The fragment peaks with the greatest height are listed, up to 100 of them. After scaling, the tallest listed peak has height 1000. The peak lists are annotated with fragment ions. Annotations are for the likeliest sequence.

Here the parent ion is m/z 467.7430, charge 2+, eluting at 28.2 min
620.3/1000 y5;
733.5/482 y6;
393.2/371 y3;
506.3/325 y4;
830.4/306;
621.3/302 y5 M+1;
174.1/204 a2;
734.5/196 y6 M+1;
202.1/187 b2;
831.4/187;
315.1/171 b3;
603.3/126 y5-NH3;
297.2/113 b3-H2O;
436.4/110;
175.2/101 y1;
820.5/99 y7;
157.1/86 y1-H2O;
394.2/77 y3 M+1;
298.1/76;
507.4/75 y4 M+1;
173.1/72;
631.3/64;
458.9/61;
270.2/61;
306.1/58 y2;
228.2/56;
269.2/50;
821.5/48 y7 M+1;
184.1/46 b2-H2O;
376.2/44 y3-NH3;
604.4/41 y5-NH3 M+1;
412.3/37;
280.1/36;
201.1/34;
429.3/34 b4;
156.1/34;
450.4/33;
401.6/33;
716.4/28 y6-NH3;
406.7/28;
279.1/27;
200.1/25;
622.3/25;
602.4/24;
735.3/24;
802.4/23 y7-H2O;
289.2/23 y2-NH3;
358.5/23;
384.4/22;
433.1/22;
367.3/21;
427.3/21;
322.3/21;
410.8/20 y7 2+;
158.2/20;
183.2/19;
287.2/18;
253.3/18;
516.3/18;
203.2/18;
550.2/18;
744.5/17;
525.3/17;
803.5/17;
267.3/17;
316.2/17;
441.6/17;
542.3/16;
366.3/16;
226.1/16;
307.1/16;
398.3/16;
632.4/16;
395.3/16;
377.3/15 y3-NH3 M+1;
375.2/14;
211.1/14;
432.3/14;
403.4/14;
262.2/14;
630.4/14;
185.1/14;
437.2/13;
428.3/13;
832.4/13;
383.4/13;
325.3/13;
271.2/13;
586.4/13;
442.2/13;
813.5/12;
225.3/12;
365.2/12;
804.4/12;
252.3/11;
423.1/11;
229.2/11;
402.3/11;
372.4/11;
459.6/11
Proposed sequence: NSLNISMR [99%]
Calculated mass: 933.4702 Da
Cleavages seen: 7 of 7
Precursor neutral mass: 933.471 Da

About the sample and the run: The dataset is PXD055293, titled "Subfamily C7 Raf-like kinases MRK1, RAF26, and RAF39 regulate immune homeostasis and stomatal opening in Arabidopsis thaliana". Taxon: Arabidopsis thaliana. Affinity proteomics to find proteins associated with the calcium-dependent protein kinase CPK28 in Arabidopsis. YFP-tagged CPK28 was immunoprecipitated from complementing transgenic lines and compared with control baits CPK5-YFP, NSL1-YFP and Lti6B-GFP across three independent experimental replicates. Anti-GFP microbead immunoprecipitation of tagged baits; SDS-PAGE fractionation, in-gel trypsin digestion after DTT reduction and chloroacetamide alkylation; Orbitrap Fusion data-dependent acquisition with parallel CID and HCD fragmentation. Recorded for this sample: extract: anti-GFP immunoprecipitation. The digestion used trypsin. Source instrument: Orbitrap Fusion. The fragment scans are low resolution (about ±0.5 m/z).